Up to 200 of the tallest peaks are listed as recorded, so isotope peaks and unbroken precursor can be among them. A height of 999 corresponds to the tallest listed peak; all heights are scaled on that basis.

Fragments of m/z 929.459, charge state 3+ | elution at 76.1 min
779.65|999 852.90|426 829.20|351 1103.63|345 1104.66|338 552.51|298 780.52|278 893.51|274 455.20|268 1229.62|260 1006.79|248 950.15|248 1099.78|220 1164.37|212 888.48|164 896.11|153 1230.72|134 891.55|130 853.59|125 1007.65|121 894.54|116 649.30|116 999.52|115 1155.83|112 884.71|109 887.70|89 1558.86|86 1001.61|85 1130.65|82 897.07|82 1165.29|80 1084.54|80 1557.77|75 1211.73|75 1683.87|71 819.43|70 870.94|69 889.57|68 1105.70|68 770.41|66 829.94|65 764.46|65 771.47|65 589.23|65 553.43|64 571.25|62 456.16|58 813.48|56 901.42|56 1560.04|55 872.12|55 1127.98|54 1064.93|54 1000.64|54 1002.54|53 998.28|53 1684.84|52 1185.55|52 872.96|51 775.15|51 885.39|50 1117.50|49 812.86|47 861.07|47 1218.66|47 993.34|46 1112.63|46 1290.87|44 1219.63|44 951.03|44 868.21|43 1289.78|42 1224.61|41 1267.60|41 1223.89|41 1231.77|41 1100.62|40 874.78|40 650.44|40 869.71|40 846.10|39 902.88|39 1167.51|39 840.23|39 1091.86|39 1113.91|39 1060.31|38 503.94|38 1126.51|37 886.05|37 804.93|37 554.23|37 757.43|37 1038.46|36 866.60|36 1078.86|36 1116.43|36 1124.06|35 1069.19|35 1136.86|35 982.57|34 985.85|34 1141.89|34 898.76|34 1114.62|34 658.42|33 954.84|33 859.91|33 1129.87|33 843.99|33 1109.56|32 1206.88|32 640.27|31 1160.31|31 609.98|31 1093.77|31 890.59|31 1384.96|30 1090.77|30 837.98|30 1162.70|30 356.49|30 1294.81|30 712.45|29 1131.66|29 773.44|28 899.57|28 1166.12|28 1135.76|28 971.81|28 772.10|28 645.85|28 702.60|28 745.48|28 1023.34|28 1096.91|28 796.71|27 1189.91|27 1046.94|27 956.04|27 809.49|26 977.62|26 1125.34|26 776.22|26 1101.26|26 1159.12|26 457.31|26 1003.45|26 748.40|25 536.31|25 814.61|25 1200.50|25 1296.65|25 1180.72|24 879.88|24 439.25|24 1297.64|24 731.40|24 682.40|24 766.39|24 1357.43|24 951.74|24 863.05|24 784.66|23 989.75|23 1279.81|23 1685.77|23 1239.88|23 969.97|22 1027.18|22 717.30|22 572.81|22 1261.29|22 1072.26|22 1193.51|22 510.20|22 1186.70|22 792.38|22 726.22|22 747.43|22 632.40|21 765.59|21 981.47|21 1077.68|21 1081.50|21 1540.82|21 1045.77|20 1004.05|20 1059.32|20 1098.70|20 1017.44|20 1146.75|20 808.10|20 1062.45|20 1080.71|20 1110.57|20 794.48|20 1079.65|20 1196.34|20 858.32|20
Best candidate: DDTKEWLIEVPGNADPLEDQFAKR
Confidence: 99%
Molecular formula: C123H188N32O42; Calculated mass: 2785.3559 Da; Cleavages seen: 14 of 23; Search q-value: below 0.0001; Protein match: Ribosome biogenesis regulatory protein homolog (RRS1, Q15050); Position in protein: 151-174; Taxon: Homo sapiens; Neutral mass: 2785.355 Da; Order not shown by the fragments: T3-K4, P11-N13, P16-L17, Q20-R24
Fragment assignments: y(9)^2 (552.51) | b(5) (589.23) | y(5) (649.30) | y(5) iso1 (650.44) | y(6) (764.46) | y(6) iso1 (765.59) | y(14)^2 (779.65) | y(15)^2 (829.20) | y(22)^3 (852.90) | y(16)-H2O^2 (884.71) | b(7) (888.48) | b(7) iso1 (889.57) | y(7) (893.51) | y(7) iso1 (894.54) | y(17)^2 (950.15) | b(8) (1001.61) | b(8) iso1 (1002.54) | y(18)^2 (1006.79) | y(19)^2 (1099.78) | y(9) (1103.63) | b(9) (1130.65) | b(9) iso1 (1131.66) | y(20)^2 (1164.37) | y(10) (1218.66) | y(10) iso1 (1219.63) | b(10) (1229.62) | b(10) iso1 (1230.72) | y(11) (1289.78) | y(14) (1557.77) | y(14) iso1 (1558.86) | b(15) (1683.87) | b(15) iso1 (1684.84)

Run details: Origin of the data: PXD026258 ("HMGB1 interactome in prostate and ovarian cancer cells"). The sample was obtained from Homo sapiens. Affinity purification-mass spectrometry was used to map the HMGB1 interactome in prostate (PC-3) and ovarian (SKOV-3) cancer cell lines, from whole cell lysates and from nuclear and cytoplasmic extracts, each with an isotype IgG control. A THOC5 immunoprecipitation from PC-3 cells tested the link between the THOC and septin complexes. Recorded for this sample: material: cancer cells. Cleaved with trypsin. Instrument and fragmentation method: LTQ Orbitrap Velos, CID. Fragments were measured at unit resolution, so match them within 0.5 m/z.